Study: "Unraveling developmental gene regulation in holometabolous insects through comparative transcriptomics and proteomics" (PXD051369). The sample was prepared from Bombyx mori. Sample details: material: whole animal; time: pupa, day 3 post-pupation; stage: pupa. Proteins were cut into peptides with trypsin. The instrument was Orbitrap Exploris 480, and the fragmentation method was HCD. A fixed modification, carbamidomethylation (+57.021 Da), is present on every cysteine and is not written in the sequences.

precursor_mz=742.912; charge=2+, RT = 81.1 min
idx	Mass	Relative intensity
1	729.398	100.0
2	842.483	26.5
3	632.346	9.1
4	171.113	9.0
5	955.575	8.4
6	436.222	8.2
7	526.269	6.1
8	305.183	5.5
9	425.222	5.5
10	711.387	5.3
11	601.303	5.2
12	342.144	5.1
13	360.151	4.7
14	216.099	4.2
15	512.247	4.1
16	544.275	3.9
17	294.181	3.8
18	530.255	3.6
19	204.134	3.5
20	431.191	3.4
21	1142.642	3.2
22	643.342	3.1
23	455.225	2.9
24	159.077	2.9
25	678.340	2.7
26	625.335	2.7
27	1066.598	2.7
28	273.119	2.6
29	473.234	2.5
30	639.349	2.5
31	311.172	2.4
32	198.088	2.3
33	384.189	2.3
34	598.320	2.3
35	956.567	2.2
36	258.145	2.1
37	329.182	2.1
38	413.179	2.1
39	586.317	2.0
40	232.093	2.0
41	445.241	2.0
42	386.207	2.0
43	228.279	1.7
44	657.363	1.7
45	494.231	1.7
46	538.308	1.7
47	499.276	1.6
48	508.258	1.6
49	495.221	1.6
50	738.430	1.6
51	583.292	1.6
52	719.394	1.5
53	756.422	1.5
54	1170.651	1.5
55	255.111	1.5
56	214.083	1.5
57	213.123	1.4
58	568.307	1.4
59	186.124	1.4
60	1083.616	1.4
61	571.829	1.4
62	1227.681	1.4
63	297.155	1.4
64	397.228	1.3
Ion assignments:
204.134	y2 +GK
305.183	y3 +T
436.222	y4 +M
632.346	y6 +PV
729.398	y7 +P
842.483	y8 +L
955.575	y9 +I
1083.616	y10 +Q
1170.651	y11 +S
1227.681	y12 +G
171.113	b2 +VA
258.145	b3 +S
530.255	b6 +GSQ
643.342	b7 +I
756.422	b8 +L
186.124	y2-H2O
711.387	y7-H2O
1066.598	y10-NH3
297.155	b4-H2O
384.189	b5-H2O
512.247	b6-H2O
625.335	b7-H2O
159.077	internal AS
198.088	internal SQ-H2O
214.083	internal SGS-H2O
216.099	internal SQ
232.093	internal SGS
255.111	internal GSQ-H2O
273.119	internal GSQ
294.181	internal PPV
311.172	internal SQI-H2O
329.182	internal SQI
360.151	internal SGSQ
386.207	internal GSQI
425.222	internal PPVM
526.269	internal PPVMT
583.292	internal PPVMTG
Interpretation: VASGSQILPPVMTGK, 0.99
PTMs: none | Elemental formula: C65H113N17O20S | Monoisotopic mass: 1483.8069 Da | Intensity explained: 80%